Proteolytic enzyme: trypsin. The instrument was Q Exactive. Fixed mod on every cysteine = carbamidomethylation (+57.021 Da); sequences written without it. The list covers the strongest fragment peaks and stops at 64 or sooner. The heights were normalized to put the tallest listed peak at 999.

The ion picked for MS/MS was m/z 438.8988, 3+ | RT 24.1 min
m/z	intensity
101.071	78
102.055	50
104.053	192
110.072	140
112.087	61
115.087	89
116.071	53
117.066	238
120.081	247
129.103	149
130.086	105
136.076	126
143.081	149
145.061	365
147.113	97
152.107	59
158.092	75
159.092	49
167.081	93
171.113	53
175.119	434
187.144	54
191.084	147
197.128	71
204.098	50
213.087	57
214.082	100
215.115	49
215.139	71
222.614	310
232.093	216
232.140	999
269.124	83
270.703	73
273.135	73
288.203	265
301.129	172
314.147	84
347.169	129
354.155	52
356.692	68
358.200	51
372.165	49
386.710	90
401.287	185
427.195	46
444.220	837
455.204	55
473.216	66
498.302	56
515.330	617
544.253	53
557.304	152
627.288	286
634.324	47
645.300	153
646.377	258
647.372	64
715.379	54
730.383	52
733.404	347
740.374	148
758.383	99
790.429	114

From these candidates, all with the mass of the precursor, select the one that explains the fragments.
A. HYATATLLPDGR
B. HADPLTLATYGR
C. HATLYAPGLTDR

A. b and y ions that find a matching peak: 12 for A, 2 for B and 1 for C.

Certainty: confident, 99%
Matched peaks: 110.072: immonium H, 112.087: immonium R-NH3, 136.076: immonium Y, 158.092: y1-NH3, 175.119: y1, 187.144: int. TL-CO, 197.128: int. TL-H2O, 213.087: int. PD, 215.115: y2-NH3, 215.139: int. TL, 222.614: y4^2+, 232.140: y2, 273.135: a2, 301.129: b2, 314.147: b6-H2O^2+, 347.169: y3, 354.155: b3-H2O, 372.165: b3, 427.195: y4-NH3, 444.220: y4, 455.204: b4-H2O, 473.216: b4, 544.253: b5, 557.304: y5, 627.288: b6-H2O, 645.300: b6, 730.383: a7, 740.374: b7-H2O, 758.383: b7